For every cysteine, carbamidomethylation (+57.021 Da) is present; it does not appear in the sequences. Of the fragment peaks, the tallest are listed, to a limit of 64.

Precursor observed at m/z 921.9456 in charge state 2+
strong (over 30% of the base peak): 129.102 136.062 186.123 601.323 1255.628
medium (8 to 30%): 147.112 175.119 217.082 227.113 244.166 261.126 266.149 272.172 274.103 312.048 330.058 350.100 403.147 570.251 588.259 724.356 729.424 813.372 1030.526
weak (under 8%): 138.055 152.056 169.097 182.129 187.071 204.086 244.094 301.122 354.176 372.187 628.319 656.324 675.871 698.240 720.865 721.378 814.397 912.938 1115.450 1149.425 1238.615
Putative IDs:
* SEGEGKPQGEDKPASQAK (prob. 90%)
PTMs: none
Molecular formula: C75H123N23O31
Cleavages seen: 8 of 17
Precursor neutral mass: 1841.877 Da
Peak annotations: 1255.628 -> y12 | 129.102 -> y1-H2O | 601.323 -> y6 | 186.123 -> int GK | 729.424 -> y7 | 588.259 -> b6 | 1030.526 -> y10 | 217.082 -> b2 | 813.372 -> b8 | 403.147 -> b4 | 570.251 -> b6-H2O | 147.112 -> y1 | 274.103 -> b3 | 628.319 -> y12++ | 244.094 -> int GEG | 1238.615 -> y12-NH3 | 372.187 -> int GEGK | 912.938 -> p-H2O++ | 720.865 -> y14++ | 187.071 -> int EG | 169.097 -> int PA

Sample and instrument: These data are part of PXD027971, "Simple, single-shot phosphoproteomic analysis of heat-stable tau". The study covers Macaca mulatta and Rattus norvegicus. Experimental condition: material: dorsolateral prefrontal cortex; time: 25.3 years of age; age group: aged; extract: heat-stable fraction, TiO2 phosphopeptide enrichment. Enzyme used for proteolysis: trypsin. The mass spectrometer used for acquisition was Q Exactive.